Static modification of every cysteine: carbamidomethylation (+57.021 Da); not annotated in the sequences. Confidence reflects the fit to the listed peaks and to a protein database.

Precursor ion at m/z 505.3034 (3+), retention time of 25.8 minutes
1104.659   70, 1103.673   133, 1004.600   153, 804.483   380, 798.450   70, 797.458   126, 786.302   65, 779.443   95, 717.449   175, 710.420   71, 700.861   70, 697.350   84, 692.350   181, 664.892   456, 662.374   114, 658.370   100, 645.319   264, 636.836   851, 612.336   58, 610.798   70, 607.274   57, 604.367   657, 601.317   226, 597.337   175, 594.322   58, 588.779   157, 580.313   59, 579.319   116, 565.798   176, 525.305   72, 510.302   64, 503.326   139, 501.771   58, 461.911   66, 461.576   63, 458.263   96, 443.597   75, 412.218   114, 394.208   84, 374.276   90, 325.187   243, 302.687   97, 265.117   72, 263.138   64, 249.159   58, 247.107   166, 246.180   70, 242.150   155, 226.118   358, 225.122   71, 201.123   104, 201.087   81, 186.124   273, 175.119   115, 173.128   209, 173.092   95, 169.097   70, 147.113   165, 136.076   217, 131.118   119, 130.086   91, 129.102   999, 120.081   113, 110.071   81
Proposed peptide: GKPQVSISITEKVK
Confidence: 99%
Modified residues: none; Calculated mass: 1512.8875 Da; Share of listed intensity explained: 51%; Cleavages seen: 10 of 13; Residues whose order the peaks leave open: G1-K2, P3-Q4, T10-E11
Fragment assignments:
ion	m/z
y1	147.113
y2	246.180
y3	374.276
y5	604.367
y5(2+)	302.687
y6	717.449
y7	804.483
y9	1004.600
y10	1103.673
y12(2+)	664.892
y12(3+)	443.597
b2	186.124
b5	510.302
b6	597.337
b7	710.420
b8	797.458
y1-H2O	129.102
y1-NH3	130.086
b2-NH3	169.097
b4-NH3	394.208
b6-H2O	579.319
b6-NH3	580.313
b8-H2O	779.443
internal-PQV	325.187
internal-PQVS	412.218
internal-TEKV	458.263
internal-PQVSI	525.305
internal-PQVSIS	612.336

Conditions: Which fragmentation method? HCD. The peptides are synthetic standards.